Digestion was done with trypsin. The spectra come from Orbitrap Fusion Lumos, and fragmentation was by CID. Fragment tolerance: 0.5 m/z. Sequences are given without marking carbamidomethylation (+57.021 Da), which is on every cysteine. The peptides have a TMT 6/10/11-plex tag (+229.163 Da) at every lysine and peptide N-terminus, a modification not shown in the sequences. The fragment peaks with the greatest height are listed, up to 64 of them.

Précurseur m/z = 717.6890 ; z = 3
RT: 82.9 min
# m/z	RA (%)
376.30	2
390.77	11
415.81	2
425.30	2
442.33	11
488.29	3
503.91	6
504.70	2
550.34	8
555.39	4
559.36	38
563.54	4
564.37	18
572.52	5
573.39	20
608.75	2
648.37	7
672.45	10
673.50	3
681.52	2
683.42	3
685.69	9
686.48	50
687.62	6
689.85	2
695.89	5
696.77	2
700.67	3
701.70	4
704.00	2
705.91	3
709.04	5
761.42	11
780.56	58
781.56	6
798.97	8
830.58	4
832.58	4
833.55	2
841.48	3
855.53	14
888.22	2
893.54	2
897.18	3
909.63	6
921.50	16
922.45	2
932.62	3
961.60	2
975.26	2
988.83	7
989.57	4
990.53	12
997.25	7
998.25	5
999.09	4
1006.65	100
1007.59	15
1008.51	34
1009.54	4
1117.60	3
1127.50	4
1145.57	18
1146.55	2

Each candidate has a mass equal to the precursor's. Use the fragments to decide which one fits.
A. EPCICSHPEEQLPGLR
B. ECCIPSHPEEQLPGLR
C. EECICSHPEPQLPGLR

C, sequence EECICSHPEPQLPGLR.

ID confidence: very strong, 99%
Assignments: y7^2+ (390.77); y4-17 (425.30); y4 (442.33); b2 (488.29); y9^2+ (503.91); y5 (555.39); y10^2+ (572.52); b7^2+ (573.39); b3 (648.37); y6 (683.42); b9^2+ (686.48); y12^2+ (695.89); b4 (761.42); y7 (780.56); y7 isotope (781.56); b11^2+ (798.97); y14^2+ (832.58); b12^2+ (855.53); y15^2+ (897.18); y8 (909.63); b5 (921.50); b5 isotope (922.45); b14^2+ (932.62); b6-18 (990.53); y9 (1006.65); y9 isotope (1007.59); b6 (1008.51); b6 isotope (1009.54); a7 (1117.60); b7 (1145.57); b7 isotope (1146.55)